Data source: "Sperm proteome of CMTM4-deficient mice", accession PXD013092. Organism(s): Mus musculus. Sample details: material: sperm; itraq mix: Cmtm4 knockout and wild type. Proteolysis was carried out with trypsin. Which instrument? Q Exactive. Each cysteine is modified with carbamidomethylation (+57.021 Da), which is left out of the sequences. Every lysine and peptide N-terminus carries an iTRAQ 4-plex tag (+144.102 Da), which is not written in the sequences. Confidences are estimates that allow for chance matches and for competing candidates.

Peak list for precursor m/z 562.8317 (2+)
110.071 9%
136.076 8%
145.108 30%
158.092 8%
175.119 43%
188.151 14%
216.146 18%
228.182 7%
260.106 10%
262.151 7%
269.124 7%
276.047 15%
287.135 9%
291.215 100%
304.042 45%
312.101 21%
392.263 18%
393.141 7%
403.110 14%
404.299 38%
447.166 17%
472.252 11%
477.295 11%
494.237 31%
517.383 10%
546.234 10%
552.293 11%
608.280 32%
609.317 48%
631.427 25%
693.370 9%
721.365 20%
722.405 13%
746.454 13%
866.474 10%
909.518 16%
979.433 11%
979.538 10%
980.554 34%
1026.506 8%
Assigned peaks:
  291.215 y_1
  404.299 y_2
  608.280 b_4
  494.237 b_3
  145.108 intact tag
  631.427 y_4
  721.365 b_5
  746.454 y_5
  517.383 y_3
  693.370 a_5
  136.076 imm Y
Potential peptides:
* YADNILK (likely, 75%)
* AYDNILK (unlikely, 20%)
Measured neutral mass: 1123.649 Da